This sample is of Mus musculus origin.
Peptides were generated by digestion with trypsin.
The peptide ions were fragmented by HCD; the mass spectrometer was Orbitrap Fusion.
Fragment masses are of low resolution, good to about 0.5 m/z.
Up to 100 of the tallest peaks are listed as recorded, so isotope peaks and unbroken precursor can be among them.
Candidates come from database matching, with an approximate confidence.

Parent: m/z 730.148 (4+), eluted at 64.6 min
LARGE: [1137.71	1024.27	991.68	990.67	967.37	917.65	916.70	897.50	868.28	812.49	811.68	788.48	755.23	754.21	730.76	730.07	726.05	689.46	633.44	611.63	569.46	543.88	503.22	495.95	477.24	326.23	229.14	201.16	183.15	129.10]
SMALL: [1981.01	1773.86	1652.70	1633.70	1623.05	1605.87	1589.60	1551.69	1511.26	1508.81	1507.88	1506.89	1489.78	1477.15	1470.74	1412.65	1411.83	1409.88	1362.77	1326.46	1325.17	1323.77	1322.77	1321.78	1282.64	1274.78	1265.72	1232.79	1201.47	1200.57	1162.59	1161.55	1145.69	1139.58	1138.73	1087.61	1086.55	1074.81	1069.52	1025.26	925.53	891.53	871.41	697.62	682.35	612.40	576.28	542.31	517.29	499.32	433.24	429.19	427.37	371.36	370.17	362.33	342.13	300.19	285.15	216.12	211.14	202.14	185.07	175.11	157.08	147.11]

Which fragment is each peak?
129.10	y1-H2O
147.11	y1
201.16	a2
211.14	b2-H2O
229.14	b2
300.19	b3
362.33	y3
429.19	b4
433.24	y4
495.95	y9(2+)
503.22	y14(3+)
543.88	b10(2+)
569.46	y10(2+)
611.63	y17(3+)
633.44	y6
726.05	precursor-H2O(4+)
754.21	y14(2+)
811.68	y15(2+)
868.28	y16(2+)
871.41	b8
897.50	y25(3+)
916.70	y17(2+)
967.37	y18(2+)
990.67	y9
991.68	y9 iso1
1024.27	y19(2+)
1069.52	b10-NH3
1074.81	y20(2+)
1086.55	b10 or b20(2+)
1137.71	y10
1138.73	y10 iso1
1409.88	y13
1411.83	b13
1412.65	b13 iso1
1506.89	y14

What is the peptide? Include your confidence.
DLAEKNVTNTPIDPSGKFPFISLASKK (confidence 0.99)

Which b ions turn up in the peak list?
b2, b3, b4, b8, b10 and b13.

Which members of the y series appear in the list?
y1, y3, y4, y6, y9, y10, y13, y14, y15, y16, y17, y18, y19, y20 and y25.

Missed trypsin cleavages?
3 missed, following K5, K17 and K26.